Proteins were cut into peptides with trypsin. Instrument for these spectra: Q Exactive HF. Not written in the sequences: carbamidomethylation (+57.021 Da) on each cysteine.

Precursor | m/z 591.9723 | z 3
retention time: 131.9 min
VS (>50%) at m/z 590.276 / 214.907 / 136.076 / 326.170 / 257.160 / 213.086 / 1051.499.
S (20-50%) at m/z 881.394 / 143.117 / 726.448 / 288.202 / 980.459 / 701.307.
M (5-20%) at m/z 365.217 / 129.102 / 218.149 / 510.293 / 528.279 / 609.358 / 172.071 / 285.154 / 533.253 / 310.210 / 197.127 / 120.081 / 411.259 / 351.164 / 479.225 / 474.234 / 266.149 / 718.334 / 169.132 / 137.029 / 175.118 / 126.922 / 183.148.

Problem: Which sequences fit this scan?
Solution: GGGIPDLIAVYQGGEEAK
Match probability: 0.99
Other possibilities: nothing close

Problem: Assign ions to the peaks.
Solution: y1-18 = 129.10, imm. Y = 136.08, b3 = 172.07, int(PD) = 213.09, y2 = 218.15, a4 = 257.16, b4 = 285.15, int(IPD) = 326.17, b6-18 = 479.23, int(PDLIA) = 510.29, y5 = 533.25, y6 = 590.28, int(PDLIAV) = 609.36, y7-17 = 701.31, y7 = 718.33, y8 = 881.39, y9 = 980.46, y10 = 1051.50

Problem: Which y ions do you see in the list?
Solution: y2, y5, y6, y7, y8, y9 and y10.

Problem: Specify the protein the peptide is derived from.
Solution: Ketol-acid reductoisomerase (NADP(+)) (ilvC, B9LA88, Nautilia profundicola), residues 145 to 162.

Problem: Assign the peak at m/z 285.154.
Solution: It is b4 at m/z 285.154: the first 4 residues (GGGI), charge 1+.